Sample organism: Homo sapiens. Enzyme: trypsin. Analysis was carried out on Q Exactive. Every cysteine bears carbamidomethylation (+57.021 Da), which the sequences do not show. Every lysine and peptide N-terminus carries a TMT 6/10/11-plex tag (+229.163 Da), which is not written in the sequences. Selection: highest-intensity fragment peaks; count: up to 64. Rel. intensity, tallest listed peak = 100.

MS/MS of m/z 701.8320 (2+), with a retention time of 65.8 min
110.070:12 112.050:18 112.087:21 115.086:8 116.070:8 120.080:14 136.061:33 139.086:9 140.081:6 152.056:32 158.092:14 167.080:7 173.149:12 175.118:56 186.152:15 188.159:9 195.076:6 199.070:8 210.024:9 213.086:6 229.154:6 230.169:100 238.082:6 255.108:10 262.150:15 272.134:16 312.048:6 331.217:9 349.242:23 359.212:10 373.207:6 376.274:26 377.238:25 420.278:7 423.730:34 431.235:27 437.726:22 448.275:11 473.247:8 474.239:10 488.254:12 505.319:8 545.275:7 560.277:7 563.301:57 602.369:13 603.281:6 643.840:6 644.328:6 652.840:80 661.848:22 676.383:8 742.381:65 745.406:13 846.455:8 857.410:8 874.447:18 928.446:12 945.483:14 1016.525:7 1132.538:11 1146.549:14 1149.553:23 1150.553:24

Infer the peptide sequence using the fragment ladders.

Since the precursor at m/z 701.8320 has charge 2+, its neutral mass is 1401.649 Da.

For the y series, read from the C-terminus and start from water plus a proton (19.018):
y1 175.118: +156.100 = R
y? 431.235: +256.117 = perhaps Q + Q
y? 560.277: +129.042 = E
From the last y ion to the intact peptide (MH+): 842.38 = a gap of unknown composition

b ladder, read from the N-terminal end, beginning with a proton (1.007):
b1 377.238: +376.231 = F with the terminal +229.16
b2 448.275: +71.037 = A
b3 563.301: +115.026 = D
b4 676.383: +113.082 = L/I

b 676.383 plus y 560.277 differs from the neutral mass plus two protons by 167.00 = S(+79.97)

What the steps support is FADLS(+79.97)E{256.117}R; they leave the rest open. I and L are not distinguished.

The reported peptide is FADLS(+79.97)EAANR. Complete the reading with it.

- AAN: calculated 256.117, observed 256.117
The whole peptide comes to 1401.649 Da, against 1401.649 measured.

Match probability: 0.99
Peak identities:
  112.09 imm. R-NH3
  120.08 imm. F
  158.09 y(1)-NH3
  175.12 y(1)
  230.17 whole tag
  272.13 y(2)-NH3
  349.24 a(1)
  377.24 b(1)
  420.28 a(2)
  431.24 y(4)
  448.28 b(2)
  560.28 y(5)
  563.30 b(3)
  652.84 prec-H3PO4^2+
  676.38 b(4)
  742.38 y(7)-H3PO4
  745.41 b(5)-H3PO4
  857.41 y(8)-H3PO4
  874.45 b(6)-H3PO4
  928.45 y(9)-H3PO4
  945.48 b(7)-H3PO4
  1016.53 b(8)-H3PO4